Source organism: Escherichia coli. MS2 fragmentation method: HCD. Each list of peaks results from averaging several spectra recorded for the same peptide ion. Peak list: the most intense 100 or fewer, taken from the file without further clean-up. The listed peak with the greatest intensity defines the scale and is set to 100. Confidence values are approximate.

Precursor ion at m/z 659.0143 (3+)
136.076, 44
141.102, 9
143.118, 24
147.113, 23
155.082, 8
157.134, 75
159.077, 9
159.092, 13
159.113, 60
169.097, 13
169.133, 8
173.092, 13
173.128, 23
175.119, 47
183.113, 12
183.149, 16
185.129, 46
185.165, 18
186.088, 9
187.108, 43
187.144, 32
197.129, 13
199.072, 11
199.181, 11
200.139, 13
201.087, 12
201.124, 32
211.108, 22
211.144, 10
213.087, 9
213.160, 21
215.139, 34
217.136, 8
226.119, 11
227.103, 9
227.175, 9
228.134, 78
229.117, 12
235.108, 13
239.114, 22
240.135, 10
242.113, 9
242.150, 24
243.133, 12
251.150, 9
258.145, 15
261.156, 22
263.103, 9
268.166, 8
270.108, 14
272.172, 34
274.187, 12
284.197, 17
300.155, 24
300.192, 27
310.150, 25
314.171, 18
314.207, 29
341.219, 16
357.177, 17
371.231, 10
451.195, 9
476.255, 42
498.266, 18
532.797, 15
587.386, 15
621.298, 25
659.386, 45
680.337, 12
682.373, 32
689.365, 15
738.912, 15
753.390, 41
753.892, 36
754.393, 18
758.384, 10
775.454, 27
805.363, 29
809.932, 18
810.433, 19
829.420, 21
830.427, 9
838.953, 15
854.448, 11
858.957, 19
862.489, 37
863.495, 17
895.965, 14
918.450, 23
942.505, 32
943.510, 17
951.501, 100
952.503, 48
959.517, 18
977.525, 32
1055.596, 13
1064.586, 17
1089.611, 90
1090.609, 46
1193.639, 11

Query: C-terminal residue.
The residue is arginine (R).

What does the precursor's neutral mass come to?
1974.021 Da, calculated as (m/z − 1.00728) × 3.

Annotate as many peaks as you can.
175.12 -> y1 +R, 758.38 -> y6, 829.42 -> y7 +A, 942.51 -> y8 +L, 1055.60 -> y9 +I, 753.39 -> y13^2+, 809.93 -> y14^2+ +I, 895.97 -> y16^2+ +GD, 185.13 -> b2 +AL, 242.15 -> b3 +G, 357.18 -> b4 +D, 157.13 -> a2, 240.14 -> internal-AVS-H2O, 258.15 -> internal-AVS, 284.20 -> internal-LAV, 371.23 -> internal-LAVS, 451.20 -> internal-PESH, 136.08 -> imm. Y, 753.89 -> y13^2+ M+1, 754.39 -> y13^2+ M+2, 810.43 -> y14^2+ M+1, 830.43 -> y7 M+1, 943.51 -> y8 M+1

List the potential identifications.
{"ALGDIPESHILAVSSFYR": "confident, 99%"}

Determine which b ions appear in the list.
b2, b3 and b4.

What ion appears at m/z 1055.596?
The ion y9 accounts for m/z 1055.596: the last 9 residues (ILAVSSFYR), charge 1+.

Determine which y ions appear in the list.
y1, y6, y7, y8, y9, y13, y14 and y16.